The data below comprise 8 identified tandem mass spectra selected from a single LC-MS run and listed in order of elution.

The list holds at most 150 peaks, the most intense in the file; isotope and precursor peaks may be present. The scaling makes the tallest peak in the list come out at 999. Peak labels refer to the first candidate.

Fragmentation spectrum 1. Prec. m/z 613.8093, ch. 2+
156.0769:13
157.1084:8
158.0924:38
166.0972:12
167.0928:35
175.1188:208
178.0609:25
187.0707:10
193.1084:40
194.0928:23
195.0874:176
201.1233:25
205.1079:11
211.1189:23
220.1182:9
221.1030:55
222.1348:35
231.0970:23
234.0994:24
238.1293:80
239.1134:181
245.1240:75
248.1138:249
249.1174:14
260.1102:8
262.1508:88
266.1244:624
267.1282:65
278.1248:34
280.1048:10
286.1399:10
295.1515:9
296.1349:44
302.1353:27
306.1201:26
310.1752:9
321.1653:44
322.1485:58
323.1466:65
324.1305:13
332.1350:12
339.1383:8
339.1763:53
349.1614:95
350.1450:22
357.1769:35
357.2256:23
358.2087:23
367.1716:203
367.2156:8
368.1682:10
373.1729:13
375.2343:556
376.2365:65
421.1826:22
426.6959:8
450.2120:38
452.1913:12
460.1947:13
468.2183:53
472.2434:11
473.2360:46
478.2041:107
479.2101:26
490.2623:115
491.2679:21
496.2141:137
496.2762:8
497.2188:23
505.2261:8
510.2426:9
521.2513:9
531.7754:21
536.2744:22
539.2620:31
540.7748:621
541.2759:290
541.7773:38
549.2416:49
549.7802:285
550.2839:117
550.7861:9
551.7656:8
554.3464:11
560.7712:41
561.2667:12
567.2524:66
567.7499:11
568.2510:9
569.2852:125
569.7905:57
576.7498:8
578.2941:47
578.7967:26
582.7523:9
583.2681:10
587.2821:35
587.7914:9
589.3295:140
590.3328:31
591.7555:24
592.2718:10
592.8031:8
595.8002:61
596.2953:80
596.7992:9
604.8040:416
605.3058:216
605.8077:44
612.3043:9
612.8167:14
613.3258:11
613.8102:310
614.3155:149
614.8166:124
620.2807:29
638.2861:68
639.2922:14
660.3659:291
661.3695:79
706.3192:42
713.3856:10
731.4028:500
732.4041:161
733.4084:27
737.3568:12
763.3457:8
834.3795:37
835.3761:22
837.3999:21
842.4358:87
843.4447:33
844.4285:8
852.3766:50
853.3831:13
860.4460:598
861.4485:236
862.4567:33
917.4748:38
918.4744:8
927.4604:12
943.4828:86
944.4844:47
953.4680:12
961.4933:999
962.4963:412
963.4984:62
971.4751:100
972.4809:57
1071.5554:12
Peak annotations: 157.11 (y1-H2O), 158.09 (y1-NH3), 167.09 (int. GH-CO), 175.12 (y1), 195.09 (int. GH), 201.12 (int. IS), 211.12 (int. HT-CO), 221.10 (int. HT-H2O), 231.10 (int. TE), 238.13 (a3), 239.11 (int. HT), 245.12 (y2-NH3), 248.11 (b3-H2O), 249.12 (b3-H2O 13C), 262.15 (y2), 266.12 (b3), 267.13 (b3 13C), 278.12 (int. GHT-H2O), 286.14 (int. AVD), 296.13 (int. GHT), 302.14 (int. TEA), 339.18 (a4), 349.16 (b4-H2O), 357.18 (int. AAVD), 357.23 (y3-H2O), 358.21 (y3-NH3), 367.17 (b4), 373.17 (int. TEAA), 375.23 (y3), 376.24 (y3 13C), 426.70 (b9²⁺), 468.22 (a5), 473.24 (y4-NH3), 478.20 (b5-H2O), 479.21 (b5-H2O 13C), 490.26 (y4), 491.27 (y4 13C), 496.21 (b5), 497.22 (b5 13C), 540.77 (y10-H2O²⁺), 541.28 (y10-H2O²⁺ 13C), 541.78 (y10-H2O²⁺ 13C2), 549.24 (b6-H2O), 549.78 (y10²⁺), 550.28 (y10²⁺ 13C), 550.79 (y10²⁺ 13C2), 567.25 (b6), 568.25 (b6 13C), 569.29 (y11-H2O²⁺), 569.79 (y11-H2O²⁺ 13C), 578.29 (y11²⁺), 578.80 (y11²⁺ 13C), 589.33 (y5), 590.33 (y5 13C), 604.80 (precursor-H2O²⁺), 605.31 (precursor-H2O²⁺ 13C), 605.81 (precursor-H2O²⁺ 13C2), 613.81 (precursor²⁺), 614.32 (precursor²⁺ 13C), 614.82 (precursor²⁺ 13C2), 620.28 (b7-H2O), 638.29 (b7), 639.29 (b7 13C), 660.37 (y6), 661.37 (y6 13C), 731.40 (y7), 732.40 (y7 13C), 733.41 (y7 13C2), 737.36 (b8), 834.38 (b9-H2O), 835.38 (b9-H2O 13C), 842.44 (y8-H2O), 843.44 (y8-H2O 13C), 852.38 (b9), 853.38 (b9 13C), 860.45 (y8), 861.45 (y8 13C), 862.46 (y8 13C2), 943.48 (y9-H2O), 944.48 (y9-H2O 13C), 961.49 (y9), 962.50 (y9 13C), 963.50 (y9 13C2)
First choice: AGHTEAAVDISR
Confidence: 99%
Species: Ruegeria pomeroyi

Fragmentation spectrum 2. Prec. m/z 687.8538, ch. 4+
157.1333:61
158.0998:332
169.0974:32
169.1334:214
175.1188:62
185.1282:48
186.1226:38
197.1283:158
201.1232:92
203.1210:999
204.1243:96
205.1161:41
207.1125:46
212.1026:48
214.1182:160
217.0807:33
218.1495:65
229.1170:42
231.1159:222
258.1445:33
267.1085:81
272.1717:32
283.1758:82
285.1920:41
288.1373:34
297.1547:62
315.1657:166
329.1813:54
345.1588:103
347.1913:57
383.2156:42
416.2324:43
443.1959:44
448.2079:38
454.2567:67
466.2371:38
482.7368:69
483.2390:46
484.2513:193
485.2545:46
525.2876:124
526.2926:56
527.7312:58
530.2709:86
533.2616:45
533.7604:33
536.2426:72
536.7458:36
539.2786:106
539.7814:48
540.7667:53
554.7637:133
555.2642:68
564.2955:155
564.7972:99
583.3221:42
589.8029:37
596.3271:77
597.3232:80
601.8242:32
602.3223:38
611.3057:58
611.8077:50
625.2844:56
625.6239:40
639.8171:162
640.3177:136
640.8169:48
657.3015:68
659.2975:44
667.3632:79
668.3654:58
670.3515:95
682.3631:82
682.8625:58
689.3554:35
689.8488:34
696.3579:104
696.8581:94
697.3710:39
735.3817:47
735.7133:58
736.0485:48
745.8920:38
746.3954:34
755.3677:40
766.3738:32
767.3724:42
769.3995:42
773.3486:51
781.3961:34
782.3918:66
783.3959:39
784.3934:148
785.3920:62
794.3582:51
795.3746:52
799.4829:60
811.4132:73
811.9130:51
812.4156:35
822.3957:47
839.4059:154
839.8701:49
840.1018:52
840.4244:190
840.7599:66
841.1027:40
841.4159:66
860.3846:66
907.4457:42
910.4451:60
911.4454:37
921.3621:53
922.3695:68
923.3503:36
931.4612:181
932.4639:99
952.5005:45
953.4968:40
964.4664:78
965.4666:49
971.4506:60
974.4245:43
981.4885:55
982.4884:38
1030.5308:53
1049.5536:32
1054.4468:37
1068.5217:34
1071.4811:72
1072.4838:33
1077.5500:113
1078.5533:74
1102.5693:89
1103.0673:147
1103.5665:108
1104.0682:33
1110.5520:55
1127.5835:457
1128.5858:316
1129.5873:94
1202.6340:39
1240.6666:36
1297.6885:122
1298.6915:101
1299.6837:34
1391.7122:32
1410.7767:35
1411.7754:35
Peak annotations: 201.12 (y2-NH3), 203.12 (a2), 204.12 (a2 13C), 214.12 (int. VGG), 218.15 (y2), 231.12 (b2), 258.14 (int. GVT), 283.18 (int. PGK), 288.14 (b3), 315.17 (int. GGVT), 329.18 (y3-H2O), 345.16 (b4), 347.19 (y3), 466.24 (y8²⁺), 484.25 (y4), 485.25 (y4 13C), 564.30 (y10²⁺), 564.80 (y10²⁺ 13C), 583.32 (y5), 670.35 (y6), 697.37 (y13-NH3²⁺), 735.38 (y21³⁺), 735.71 (y21³⁺ 13C), 736.05 (y21³⁺ 13C2), 767.37 (y7-NH3), 784.39 (y7), 785.39 (y7 13C), 811.41 (b17²⁺), 811.91 (b17²⁺ 13C), 812.42 (b17²⁺ 13C2), 840.10 (y25³⁺), 931.46 (y8), 932.46 (y8 13C), 1030.53 (y9), 1102.57 (y21²⁺), 1103.07 (y21²⁺ 13C), 1103.57 (y21²⁺ 13C2), 1104.07 (y21²⁺ 13C3), 1110.55 (y10-NH3), 1127.58 (y10), 1128.59 (y10 13C), 1129.59 (y10 13C2), 1202.63 (y23²⁺), 1240.67 (y11), 1297.69 (y12), 1298.69 (y12 13C), 1299.68 (y12 13C2), 1410.78 (y13), 1411.78 (y13 13C)
First choice: MVGGVTPGKGGMEHLGLPVFNSVHEAK
Confidence: 99%
Species: Ruegeria pomeroyi
Looks chimeric with: IAPVMDSEFDLGDAAAAHAR/3 at m/z 686.33, with 175.12 (y1), 185.13 (b2), 383.22 (y3), 525.29 (y5), 596.33 (y6), 667.36 (y7), 782.39 (y8), 839.41 (y9), 952.50 (y10)

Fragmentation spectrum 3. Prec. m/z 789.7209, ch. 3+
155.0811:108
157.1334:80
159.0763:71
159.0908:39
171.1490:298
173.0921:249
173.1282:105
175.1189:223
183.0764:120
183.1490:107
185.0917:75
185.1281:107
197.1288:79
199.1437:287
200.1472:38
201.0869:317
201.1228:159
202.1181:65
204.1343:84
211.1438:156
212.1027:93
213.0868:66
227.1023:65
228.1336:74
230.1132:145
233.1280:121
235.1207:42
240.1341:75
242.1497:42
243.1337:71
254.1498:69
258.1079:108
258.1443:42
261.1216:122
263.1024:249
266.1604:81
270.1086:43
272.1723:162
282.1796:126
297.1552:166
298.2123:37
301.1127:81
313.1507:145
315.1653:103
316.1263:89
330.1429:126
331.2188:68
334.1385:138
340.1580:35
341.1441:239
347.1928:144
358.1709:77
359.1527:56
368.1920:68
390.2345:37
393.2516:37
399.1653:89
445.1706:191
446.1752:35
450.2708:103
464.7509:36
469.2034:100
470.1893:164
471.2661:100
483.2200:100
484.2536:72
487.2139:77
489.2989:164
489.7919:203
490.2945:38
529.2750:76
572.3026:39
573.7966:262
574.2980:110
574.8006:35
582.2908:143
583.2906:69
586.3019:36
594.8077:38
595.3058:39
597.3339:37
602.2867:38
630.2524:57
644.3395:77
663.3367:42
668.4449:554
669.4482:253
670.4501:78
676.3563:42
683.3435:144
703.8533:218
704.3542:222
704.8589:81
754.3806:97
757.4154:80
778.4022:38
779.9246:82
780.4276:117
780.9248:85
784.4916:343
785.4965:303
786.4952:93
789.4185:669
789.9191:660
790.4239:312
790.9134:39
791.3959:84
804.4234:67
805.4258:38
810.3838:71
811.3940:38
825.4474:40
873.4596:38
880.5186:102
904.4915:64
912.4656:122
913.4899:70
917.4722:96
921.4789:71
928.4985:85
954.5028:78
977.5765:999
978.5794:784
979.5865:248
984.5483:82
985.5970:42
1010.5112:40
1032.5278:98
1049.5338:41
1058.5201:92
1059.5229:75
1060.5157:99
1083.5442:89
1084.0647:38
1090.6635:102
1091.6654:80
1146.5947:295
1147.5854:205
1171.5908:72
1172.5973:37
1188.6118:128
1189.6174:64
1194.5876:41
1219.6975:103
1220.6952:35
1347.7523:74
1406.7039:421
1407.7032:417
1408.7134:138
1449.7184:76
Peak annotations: 173.09 (a2), 183.08 (b2-H2O), 201.09 (b2), 228.13 (int. GGI), 240.13 (int. GIS-H2O), 258.14 (int. GIS), 301.11 (int. DAGG), 315.17 (int. GGIS), 330.14 (b3-H2O), 334.14 (int. AFD), 347.19 (y3), 445.17 (b4-H2O), 446.18 (b4-H2O 13C), 484.25 (y4), 573.80 (y10²⁺), 574.30 (y10²⁺ 13C), 574.80 (y10²⁺ 13C2), 597.33 (y5), 630.25 (b7-H2O), 703.85 (y12²⁺), 704.35 (y12²⁺ 13C), 704.86 (y12²⁺ 13C2), 825.45 (y7), 912.47 (y8), 917.47 (y17²⁺), 1010.51 (y19²⁺), 1032.53 (y9-NH3), 1049.53 (y9), 1058.52 (b11), 1059.52 (b11 13C), 1084.06 (y20²⁺), 1146.59 (y10), 1406.70 (y12), 1407.70 (y12 13C), 1408.71 (y12 13C2)
First choice: EAFDAGGISIPYPHSVEIHKEA
Confidence: 90%
Species: Ruegeria pomeroyi

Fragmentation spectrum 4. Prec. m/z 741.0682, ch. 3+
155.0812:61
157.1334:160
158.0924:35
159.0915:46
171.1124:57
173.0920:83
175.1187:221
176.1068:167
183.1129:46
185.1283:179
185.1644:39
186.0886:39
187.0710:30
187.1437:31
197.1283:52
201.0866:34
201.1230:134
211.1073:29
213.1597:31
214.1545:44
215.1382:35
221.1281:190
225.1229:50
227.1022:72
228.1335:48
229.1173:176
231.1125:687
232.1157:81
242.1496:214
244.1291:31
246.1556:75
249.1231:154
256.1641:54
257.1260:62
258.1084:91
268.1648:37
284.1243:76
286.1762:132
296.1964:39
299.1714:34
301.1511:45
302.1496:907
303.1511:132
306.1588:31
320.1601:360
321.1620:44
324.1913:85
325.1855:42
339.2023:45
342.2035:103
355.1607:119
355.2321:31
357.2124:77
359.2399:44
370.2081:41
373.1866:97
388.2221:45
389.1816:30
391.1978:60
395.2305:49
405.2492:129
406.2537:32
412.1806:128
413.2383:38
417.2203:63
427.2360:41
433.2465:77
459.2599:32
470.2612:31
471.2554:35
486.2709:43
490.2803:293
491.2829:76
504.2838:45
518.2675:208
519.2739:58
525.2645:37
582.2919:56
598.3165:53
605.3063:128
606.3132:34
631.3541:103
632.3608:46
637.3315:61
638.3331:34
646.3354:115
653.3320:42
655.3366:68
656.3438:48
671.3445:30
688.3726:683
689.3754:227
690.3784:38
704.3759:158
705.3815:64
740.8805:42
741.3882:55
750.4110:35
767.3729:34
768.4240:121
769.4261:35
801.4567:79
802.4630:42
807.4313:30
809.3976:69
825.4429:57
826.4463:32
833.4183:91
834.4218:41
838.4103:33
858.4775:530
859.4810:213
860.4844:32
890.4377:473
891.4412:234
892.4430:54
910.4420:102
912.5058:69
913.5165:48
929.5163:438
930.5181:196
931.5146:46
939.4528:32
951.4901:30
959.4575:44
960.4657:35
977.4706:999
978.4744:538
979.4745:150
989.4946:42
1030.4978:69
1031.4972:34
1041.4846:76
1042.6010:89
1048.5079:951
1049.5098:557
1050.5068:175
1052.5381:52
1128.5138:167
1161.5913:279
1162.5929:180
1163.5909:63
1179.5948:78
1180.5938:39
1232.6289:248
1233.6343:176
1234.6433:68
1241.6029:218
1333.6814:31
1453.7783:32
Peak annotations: 158.09 (y1-NH3), 175.12 (y1), 201.12 (a2), 211.11 (b2-H2O), 228.13 (int. GIG), 229.12 (b2), 242.15 (int. IAG), 257.13 (int. AGQ), 268.16 (int. IGP), 284.12 (int. GPE), 299.17 (int. QGI), 324.19 (b3-H2O), 325.19 (int. GIGP), 342.20 (b3), 355.16 (int. PEQ), 355.23 (int. IAGI), 370.21 (int. IAGQ), 395.23 (b4-H2O), 412.18 (int. GPEQ), 413.24 (b4), 417.22 (y3), 470.26 (b5), 518.27 (y4), 519.27 (y4 13C), 598.32 (b6), 631.35 (y5), 632.36 (y5 13C), 637.33 (b7-H2O), 638.33 (b7-H2O 13C), 655.34 (b7), 656.34 (b7 13C), 671.34 (y6-NH3), 688.37 (y6), 689.38 (y6 13C), 690.38 (y6 13C2), 750.41 (b8-H2O), 768.42 (b8), 769.43 (b8 13C), 801.46 (y7), 802.46 (y7 13C), 807.43 (b9-H2O), 825.44 (b9), 826.45 (b9 13C), 858.48 (y8), 859.48 (y8 13C), 860.48 (y8 13C2), 929.52 (y9), 930.52 (y9 13C), 931.51 (y9 13C2), 1042.60 (y10), 1161.59 (b12-H2O), 1162.59 (b12-H2O 13C), 1163.59 (b12-H2O 13C2), 1179.59 (b12), 1180.59 (b12 13C), 1453.78 (y14)
First choice: EVIAGQGIGPEQIAGIGITNQR
Confidence: 99%
Species: Ruegeria pomeroyi
Looks chimeric with: FTALASGEVDMLAR/2 at m/z 740.88, with 246.16 (y2), 249.12 (b2), 320.16 (b3), 359.24 (y3), 433.25 (b4), 490.28 (y4), 504.28 (b5), 605.31 (y5), 704.38 (y6), 833.42 (y7), 890.44 (y8), 977.47 (y9), 1048.51 (y10), 1232.63 (y12), 1333.68 (y13)

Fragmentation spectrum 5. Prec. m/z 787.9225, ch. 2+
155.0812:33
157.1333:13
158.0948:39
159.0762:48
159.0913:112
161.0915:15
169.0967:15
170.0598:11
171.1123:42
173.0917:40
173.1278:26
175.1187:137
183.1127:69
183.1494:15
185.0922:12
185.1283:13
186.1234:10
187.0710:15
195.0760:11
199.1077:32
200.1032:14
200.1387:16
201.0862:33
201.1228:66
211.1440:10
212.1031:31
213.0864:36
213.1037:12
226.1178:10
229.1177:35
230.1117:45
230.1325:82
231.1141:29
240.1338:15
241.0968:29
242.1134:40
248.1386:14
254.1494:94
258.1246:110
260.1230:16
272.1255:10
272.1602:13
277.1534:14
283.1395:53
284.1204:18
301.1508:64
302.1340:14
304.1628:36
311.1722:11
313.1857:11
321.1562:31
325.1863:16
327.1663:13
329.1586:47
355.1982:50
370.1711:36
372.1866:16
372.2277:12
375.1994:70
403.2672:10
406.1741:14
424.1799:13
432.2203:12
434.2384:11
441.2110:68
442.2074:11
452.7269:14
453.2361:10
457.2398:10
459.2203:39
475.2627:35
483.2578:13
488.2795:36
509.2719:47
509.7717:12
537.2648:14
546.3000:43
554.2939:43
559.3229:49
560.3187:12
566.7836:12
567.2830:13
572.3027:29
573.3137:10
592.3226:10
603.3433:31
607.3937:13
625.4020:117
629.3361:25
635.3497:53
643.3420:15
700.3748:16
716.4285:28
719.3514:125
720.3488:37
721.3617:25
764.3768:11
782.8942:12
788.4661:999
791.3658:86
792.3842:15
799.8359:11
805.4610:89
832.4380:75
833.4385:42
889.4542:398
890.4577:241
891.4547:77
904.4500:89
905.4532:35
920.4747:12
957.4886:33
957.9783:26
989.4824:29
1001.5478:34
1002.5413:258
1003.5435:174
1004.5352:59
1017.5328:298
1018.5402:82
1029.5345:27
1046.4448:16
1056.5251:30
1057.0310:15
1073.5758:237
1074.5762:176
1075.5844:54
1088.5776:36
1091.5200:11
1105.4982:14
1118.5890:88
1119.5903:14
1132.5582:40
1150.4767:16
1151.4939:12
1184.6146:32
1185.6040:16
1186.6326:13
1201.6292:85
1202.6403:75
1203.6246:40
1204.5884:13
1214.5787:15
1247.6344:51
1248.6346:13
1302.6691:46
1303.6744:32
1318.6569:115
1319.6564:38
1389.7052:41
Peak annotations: 158.09 (y1-NH3), 173.13 (a2), 175.12 (y1), 183.11 (b2-H2O), 201.12 (b2), 242.11 (int. SAT-H2O), 254.15 (b3-H2O), 260.12 (int. SAT), 272.16 (b3), 283.14 (int. ATQ-H2O), 301.15 (int. ATQ), 304.16 (y2), 313.19 (int. QAL), 355.20 (b4-H2O), 372.19 (int. ATQA), 375.20 (y3), 483.26 (b5-H2O), 488.28 (y4), 554.29 (b6-H2O), 559.32 (y5), 572.30 (b6), 592.32 (y11-H2O²⁺), 643.34 (y12-NH3²⁺), 719.35 (y6), 720.35 (y6 13C), 832.44 (y7), 833.44 (y7 13C), 889.45 (y8), 890.46 (y8 13C), 891.45 (y8 13C2), 1002.54 (y9), 1003.54 (y9 13C), 1073.58 (y10), 1074.58 (y10 13C), 1075.58 (y10 13C2), 1184.61 (y11-NH3), 1201.63 (y11), 1202.64 (y11 13C), 1302.67 (y12), 1303.67 (y12 13C)
First choice: LSATQALGLC(cam)ALAER at M+1
Confidence: 90%
Looks chimeric with: GTRPTYDLIDAASGEVIAEAGKK/3 at m/z 788.08, with 159.08 (b2), 403.27 (y4), 603.34 (y6), 716.43 (y7), 791.37 (b7), 904.45 (b8), 1017.53 (b9), 1132.56 (b10)

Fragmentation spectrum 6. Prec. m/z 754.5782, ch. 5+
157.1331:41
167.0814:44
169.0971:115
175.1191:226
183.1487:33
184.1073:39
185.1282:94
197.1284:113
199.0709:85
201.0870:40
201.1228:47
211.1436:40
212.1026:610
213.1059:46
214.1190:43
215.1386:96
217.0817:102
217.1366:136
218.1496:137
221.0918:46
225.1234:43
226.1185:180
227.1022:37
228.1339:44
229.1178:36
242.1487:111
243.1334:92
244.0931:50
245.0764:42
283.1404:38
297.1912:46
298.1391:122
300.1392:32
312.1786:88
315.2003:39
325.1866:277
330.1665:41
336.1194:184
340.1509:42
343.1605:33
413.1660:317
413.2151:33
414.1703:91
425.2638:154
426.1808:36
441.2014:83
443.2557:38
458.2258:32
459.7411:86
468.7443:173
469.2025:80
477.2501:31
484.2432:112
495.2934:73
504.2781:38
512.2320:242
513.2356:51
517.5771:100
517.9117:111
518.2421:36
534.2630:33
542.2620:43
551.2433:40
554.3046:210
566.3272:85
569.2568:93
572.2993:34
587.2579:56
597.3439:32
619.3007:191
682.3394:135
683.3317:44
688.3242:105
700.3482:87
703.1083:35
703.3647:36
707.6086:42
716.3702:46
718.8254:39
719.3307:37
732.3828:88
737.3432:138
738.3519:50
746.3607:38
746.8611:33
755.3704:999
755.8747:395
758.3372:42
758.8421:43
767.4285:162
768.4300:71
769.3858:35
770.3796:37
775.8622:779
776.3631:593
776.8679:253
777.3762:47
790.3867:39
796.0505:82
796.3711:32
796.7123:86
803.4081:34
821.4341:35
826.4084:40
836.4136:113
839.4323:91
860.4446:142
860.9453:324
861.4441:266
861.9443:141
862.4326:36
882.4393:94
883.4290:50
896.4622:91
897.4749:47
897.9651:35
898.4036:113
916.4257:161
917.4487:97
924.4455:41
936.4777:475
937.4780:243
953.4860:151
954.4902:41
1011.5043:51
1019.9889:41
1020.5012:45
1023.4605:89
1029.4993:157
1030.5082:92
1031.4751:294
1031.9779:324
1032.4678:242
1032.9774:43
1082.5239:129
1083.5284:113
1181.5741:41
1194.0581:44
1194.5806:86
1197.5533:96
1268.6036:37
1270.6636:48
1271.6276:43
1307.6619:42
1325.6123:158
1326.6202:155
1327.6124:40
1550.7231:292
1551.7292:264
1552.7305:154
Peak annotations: 175.12 (y1), 215.14 (a2), 225.12 (b2-H2O), 242.15 (int. LAG), 243.13 (b2), 244.09 (int. GAD), 283.14 (int. PQG), 298.14 (int. PAE), 312.18 (y2), 325.19 (int. LPN), 330.17 (a3), 340.15 (b3-H2O), 343.16 (int. NVE), 413.17 (int. PAED), 414.17 (int. PAED 13C), 425.26 (y3), 441.20 (b4-H2O), 458.23 (int. LDTQ), 469.20 (int. PQGAD), 477.25 (y8²⁺), 512.23 (int. PAEDV), 513.24 (int. PAEDV 13C), 517.58 (y14³⁺), 517.91 (y14³⁺ 13C), 518.24 (y14³⁺ 13C2), 554.30 (y4), 569.26 (b5-H2O), 587.26 (b5), 682.34 (b6-H2O), 683.33 (b6-NH3), 700.35 (b6), 718.83 (y13-NH3²⁺), 719.33 (y13-NH3²⁺ 13C), 767.43 (y6), 768.43 (y6 13C), 769.39 (b7-H2O), 775.86 (y14²⁺), 776.36 (y14²⁺ 13C), 776.87 (y14²⁺ 13C2), 777.38 (y14²⁺ 13C3), 796.05 (y22³⁺), 882.44 (y7), 898.40 (b8-H2O), 916.43 (b8), 953.49 (y8), 954.49 (y8 13C), 1011.50 (b9-H2O), 1029.50 (b9), 1030.51 (b9 13C), 1031.48 (y19²⁺), 1031.98 (y19²⁺ 13C), 1082.52 (y9), 1083.53 (y9 13C), 1197.55 (y10), 1268.60 (y11), 1270.66 (b12), 1325.61 (y12), 1326.62 (y12 13C), 1327.61 (y12 13C2), 1550.72 (y14), 1551.73 (y14 13C), 1552.73 (y14 13C2)
First choice: ELDTQLSELLAGLPNLPAEDVPQGADEADNVELHR
Confidence: 99%
Species: Ruegeria pomeroyi

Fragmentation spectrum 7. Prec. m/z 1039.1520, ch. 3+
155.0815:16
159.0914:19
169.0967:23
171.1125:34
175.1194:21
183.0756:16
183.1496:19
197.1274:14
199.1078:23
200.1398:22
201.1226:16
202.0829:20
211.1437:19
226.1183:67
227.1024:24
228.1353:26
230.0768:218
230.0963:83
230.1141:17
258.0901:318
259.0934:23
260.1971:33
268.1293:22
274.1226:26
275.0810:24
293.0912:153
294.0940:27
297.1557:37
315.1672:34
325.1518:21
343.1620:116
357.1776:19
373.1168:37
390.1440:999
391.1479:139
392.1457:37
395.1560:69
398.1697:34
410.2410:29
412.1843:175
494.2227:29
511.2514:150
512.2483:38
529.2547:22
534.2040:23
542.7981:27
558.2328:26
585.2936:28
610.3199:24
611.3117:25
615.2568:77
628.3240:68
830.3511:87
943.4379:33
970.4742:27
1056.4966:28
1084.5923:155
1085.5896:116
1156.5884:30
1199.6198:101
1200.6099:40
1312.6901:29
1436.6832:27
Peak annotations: 155.08 (int. GP), 159.09 (immonium W), 169.10 (int. PA), 200.14 (int. NL-CO), 201.12 (int. LS), 202.08 (a2), 226.12 (int. GPA), 228.14 (int. NL), 230.08 (b2), 230.10 (int. PC(cam)-CO), 230.11 (int. TQ), 258.09 (int. PC(cam)), 259.09 (int. PC(cam) 13C), 274.12 (int. LC(cam)), 275.08 (y2-H2O), 293.09 (y2), 294.09 (y2 13C), 315.17 (a3), 325.15 (b3-H2O), 343.16 (b3), 373.12 (y3-NH3), 390.14 (y3), 391.15 (y3 13C), 412.18 (b4-H2O), 511.25 (b5-H2O), 529.25 (b5), 558.23 (y5), 610.32 (b6-H2O), 611.31 (b6-NH3), 615.26 (y6), 628.32 (b6), 830.35 (y8), 970.47 (b10)
First choice: DNLSVVVDAGWITQETLC(cam)QGVTNGPAPC(cam)N
Confidence: 90%
Species: Ruegeria pomeroyi

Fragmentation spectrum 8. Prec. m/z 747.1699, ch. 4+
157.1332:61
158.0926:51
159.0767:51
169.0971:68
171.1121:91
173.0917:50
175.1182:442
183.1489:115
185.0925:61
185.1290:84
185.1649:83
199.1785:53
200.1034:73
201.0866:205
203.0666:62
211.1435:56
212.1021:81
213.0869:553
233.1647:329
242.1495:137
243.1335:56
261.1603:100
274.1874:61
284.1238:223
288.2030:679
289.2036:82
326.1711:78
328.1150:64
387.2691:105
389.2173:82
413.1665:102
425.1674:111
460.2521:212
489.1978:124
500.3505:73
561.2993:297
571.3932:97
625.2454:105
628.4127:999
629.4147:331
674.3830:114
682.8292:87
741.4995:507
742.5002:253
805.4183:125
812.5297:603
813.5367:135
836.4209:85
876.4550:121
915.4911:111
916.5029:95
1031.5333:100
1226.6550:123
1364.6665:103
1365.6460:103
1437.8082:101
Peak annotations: 157.13 (int. LA-CO), 158.09 (y1-NH3), 169.10 (int. PA), 171.11 (int. LG), 173.09 (int. AE-CO), 175.12 (y1), 183.15 (int. PL-CO), 185.09 (int. PD-CO), 185.13 (int. LA), 200.10 (int. QA), 201.09 (int. AE), 211.14 (int. PL), 213.09 (int. PD), 233.16 (a2), 242.15 (int. LQ), 243.13 (int. EL), 261.16 (b2), 274.19 (y2), 284.12 (int. PDA), 326.17 (int. LPD), 328.12 (int. DPD), 387.27 (y3), 389.22 (b3), 413.17 (int. PDAE), 425.17 (int. PDPD), 460.25 (b4), 500.35 (y4), 561.30 (int. PPTPAP), 571.39 (y5), 625.25 (int. PDPDAE), 628.41 (y6), 629.41 (y6 13C), 741.50 (y7), 742.50 (y7 13C), 812.53 (y8), 813.54 (y8 13C), 1226.66 (b11)
First choice: FLQAFRPPTPAPLPDPDAELALGALLVR
Confidence: 90%
Species: Ruegeria pomeroyi

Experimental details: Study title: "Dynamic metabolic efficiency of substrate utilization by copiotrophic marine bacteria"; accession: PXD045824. Species listed for the study: Alteromonas macleodii and Ruegeria pomeroyi DSS-3. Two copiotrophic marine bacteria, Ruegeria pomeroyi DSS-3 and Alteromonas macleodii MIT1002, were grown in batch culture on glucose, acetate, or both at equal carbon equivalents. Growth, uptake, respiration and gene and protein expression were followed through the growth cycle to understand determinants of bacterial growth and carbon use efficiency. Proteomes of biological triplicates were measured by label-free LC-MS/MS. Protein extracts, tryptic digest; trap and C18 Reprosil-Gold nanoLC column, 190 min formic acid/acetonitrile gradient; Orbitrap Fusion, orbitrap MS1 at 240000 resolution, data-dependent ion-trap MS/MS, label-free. Recorded for this sample: strain: DSS-3; material: cells; medium: acetate. Peptides were produced with trypsin as the protease. Data acquired on Orbitrap Fusion.